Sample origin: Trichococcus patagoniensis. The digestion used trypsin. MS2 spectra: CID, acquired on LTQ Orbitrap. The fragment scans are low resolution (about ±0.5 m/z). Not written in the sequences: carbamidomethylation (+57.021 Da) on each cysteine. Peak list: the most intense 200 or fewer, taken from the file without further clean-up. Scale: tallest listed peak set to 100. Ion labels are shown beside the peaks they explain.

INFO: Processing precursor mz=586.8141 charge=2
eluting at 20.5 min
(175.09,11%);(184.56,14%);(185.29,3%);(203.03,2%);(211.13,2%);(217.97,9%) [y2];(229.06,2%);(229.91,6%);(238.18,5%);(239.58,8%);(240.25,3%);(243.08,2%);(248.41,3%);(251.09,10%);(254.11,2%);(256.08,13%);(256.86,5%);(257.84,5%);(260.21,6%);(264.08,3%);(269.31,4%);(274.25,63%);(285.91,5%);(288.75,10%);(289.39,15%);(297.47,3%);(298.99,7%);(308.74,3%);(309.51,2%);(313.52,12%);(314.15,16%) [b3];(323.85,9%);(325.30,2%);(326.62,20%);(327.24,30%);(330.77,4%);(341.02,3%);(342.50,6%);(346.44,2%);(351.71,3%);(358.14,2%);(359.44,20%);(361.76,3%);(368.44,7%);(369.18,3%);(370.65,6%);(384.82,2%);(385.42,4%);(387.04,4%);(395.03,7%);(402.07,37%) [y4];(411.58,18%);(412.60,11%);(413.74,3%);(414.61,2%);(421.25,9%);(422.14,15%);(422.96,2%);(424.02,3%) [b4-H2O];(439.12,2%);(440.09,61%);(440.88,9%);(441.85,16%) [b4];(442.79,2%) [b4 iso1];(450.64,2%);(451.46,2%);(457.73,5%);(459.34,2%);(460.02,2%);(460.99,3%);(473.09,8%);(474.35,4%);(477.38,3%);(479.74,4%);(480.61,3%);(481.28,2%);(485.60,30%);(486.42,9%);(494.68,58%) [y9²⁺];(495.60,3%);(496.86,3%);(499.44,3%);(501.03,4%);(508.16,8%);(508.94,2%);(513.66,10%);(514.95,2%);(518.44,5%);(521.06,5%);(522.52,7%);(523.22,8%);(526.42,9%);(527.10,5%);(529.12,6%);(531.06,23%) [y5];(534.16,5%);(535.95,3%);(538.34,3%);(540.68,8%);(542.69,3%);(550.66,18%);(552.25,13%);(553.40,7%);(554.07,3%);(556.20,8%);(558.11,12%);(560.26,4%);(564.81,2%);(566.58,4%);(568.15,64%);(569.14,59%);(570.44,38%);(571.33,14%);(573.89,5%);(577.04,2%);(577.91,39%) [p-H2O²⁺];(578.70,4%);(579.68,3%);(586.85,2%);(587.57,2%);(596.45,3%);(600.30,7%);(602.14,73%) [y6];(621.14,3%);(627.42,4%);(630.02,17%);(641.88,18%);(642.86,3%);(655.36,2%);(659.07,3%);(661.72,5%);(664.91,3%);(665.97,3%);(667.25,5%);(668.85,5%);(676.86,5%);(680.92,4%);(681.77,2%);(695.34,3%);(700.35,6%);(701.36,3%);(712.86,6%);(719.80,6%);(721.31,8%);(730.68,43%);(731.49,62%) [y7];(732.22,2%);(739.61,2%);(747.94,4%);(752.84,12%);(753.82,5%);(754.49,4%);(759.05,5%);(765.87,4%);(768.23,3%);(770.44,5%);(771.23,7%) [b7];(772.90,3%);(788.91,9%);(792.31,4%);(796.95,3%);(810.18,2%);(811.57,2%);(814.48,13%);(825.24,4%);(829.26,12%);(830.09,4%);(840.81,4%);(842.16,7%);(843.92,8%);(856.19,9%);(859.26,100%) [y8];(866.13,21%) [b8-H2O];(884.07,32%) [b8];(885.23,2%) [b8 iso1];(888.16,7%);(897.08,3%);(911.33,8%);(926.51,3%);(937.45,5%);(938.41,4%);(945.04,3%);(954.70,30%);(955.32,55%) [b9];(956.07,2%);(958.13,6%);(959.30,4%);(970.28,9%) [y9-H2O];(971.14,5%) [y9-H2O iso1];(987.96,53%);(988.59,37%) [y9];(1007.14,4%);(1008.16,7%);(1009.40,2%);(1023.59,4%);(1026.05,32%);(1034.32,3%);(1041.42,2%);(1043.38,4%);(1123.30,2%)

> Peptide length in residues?
Peptide length = 11 residues.

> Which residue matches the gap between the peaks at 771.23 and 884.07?
The gap amounts to 112.84; the matching residue is leucine or isoleucine (L/I) at residue mass 113.08.

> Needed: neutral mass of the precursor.
Result 1171.614 Da; calc: (m/z − 1.00728) × 2.

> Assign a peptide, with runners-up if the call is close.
{"ALEQEAELAAK": "99%"}